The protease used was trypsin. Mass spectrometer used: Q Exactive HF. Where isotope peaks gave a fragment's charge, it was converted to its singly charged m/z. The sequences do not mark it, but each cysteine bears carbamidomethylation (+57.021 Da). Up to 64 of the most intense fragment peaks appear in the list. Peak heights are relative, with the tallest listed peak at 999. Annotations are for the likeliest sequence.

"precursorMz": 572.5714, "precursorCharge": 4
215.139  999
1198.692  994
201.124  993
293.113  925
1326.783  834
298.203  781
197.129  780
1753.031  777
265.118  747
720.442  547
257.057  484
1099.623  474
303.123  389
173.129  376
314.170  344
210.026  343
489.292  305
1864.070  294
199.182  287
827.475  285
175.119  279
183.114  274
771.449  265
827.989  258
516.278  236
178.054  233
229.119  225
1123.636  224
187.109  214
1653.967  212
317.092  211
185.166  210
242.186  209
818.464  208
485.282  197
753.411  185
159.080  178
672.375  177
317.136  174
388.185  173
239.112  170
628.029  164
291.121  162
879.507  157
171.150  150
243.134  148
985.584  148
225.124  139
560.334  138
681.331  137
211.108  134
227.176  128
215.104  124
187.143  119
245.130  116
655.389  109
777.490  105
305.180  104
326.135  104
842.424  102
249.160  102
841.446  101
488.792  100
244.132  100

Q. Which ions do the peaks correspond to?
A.
| m/z | ion |
|---|---|
| 215.139 | a2 |
| 225.124 | b2-H2O |
| 243.134 | b2 |
| 305.180 | y3 |
| 314.170 | int(VDV) |
| 388.185 | b3-H2O |
| 516.278 | y5 |
| 628.029 | y17+++ |
| 655.389 | y12-NH3++ |
| 672.375 | y6 |
| 720.442 | y13++ |
| 771.449 | y7 |
| 827.475 | y15++ |
| 985.584 | y9 |
| 1099.623 | y10 |
| 1198.692 | y11 |
| 1326.783 | y12 |
| 1653.967 | y15 |
| 1753.031 | y16 |
| 1864.070 | y17-H2O |

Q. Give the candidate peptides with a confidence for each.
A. {"ELYEVDVLKVNTLVRPNGTK": "near certain, 99%"}

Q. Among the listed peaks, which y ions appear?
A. y3, y5, y6, y7, y9, y10, y11, y12, y13, y15, y16 and y17.